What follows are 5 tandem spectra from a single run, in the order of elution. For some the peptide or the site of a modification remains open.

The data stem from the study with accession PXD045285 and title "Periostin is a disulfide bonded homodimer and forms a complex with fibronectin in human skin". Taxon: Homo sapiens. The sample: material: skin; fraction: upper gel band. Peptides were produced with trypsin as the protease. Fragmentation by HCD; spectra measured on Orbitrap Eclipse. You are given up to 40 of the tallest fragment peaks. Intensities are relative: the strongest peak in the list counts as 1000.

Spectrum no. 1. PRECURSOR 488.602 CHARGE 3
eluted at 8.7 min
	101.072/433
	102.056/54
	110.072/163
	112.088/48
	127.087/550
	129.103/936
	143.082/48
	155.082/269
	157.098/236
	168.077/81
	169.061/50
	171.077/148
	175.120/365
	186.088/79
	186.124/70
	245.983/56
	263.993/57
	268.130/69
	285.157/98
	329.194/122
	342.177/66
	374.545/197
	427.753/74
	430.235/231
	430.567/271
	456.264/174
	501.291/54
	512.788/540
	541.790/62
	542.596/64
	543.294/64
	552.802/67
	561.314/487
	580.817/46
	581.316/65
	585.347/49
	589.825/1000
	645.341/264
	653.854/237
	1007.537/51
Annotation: nothing assigned
Likeliest peptide: none found

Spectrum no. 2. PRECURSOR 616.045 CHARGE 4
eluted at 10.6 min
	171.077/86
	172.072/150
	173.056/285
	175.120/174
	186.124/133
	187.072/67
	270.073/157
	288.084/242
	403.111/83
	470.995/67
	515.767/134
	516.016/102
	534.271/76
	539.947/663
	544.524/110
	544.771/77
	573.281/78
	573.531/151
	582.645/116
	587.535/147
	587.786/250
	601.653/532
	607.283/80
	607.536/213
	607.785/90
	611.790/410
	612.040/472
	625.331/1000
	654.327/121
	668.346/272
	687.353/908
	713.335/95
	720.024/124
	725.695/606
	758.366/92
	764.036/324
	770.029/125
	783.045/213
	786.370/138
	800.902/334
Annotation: nothing assigned
Likeliest peptide: unknown

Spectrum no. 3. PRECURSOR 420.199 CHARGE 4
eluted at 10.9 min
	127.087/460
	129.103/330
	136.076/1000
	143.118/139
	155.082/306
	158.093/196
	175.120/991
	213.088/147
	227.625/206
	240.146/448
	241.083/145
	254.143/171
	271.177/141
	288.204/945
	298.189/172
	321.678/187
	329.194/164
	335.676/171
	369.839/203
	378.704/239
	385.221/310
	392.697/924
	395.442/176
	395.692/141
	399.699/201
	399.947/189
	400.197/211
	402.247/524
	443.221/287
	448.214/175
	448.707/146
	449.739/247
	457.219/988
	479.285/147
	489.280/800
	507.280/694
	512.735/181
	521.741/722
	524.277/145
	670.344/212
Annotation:
175.120	y1 +R
288.204	y2 +L
402.247	y3 +N
489.280	y4 +S
507.280	b4
254.143	b4^2+
670.344	b5 +Y
335.676	b5^2+
392.697	b6^2+ +N
457.219	b7^2+ +E
521.741	b8^2+ +E
158.093	y1-NH3
271.177	y2-NH3
385.221	y3-NH3
448.214	b7-H2O^2+
448.707	b7-NH3^2+
512.735	b8-H2O^2+
479.285	a4
136.076	Imm-Y
Likeliest peptide: VRNHYNEEM(+15.99)SNLR
ID confidence: 99%
Modified residues: oxidation on M9 | Intensity explained: 67% | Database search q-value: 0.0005

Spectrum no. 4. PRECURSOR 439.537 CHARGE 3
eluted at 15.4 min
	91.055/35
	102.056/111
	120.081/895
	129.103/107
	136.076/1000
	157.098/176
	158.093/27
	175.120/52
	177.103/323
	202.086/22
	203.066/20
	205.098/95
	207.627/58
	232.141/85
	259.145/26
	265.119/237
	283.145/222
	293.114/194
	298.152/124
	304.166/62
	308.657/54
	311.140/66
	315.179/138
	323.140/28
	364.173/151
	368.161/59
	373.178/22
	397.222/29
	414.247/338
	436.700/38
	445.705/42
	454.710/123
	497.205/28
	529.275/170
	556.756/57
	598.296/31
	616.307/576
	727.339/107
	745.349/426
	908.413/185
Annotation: nothing assigned
Likeliest peptide: no reliable match

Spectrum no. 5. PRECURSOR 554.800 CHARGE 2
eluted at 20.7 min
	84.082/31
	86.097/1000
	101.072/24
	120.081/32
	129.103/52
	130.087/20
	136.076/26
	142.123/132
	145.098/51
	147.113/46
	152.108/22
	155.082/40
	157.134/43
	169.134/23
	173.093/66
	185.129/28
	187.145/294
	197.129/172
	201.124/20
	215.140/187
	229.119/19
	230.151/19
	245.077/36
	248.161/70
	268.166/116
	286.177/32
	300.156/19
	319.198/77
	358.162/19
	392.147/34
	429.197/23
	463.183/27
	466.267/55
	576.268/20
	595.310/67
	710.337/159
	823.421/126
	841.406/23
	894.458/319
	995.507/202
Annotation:
147.113	y1 +K
248.161	y2 +T
319.198	y3 +A
466.267	y4 +F
595.310	y5 +E
710.337	y6 +D
823.421	y7 +L
894.458	y8 +A
995.507	y9 +T
215.140	b2 +IT
286.177	b3 +A
129.103	y1-H2O
130.087	y1-NH3
230.151	y2-H2O
197.129	b2-H2O
268.166	b3-H2O
187.145	a2
145.098	internal TA-CO
155.082	internal TA-H2O
157.134	internal AL-CO
173.093	internal TA
185.129	internal AL
201.124	internal LD-CO
229.119	internal LD
245.077	internal DE
300.156	internal ALD
358.162	internal LDE
392.147	internal DEF
429.197	internal ALDE
463.183	internal DEFA
84.082	Imm-K-NH3
86.097	Imm-L/I
120.081	Imm-F
Likeliest peptide: ITALDEFATK
ID confidence: 99%
Modified residues: none | Intensity explained: 93% | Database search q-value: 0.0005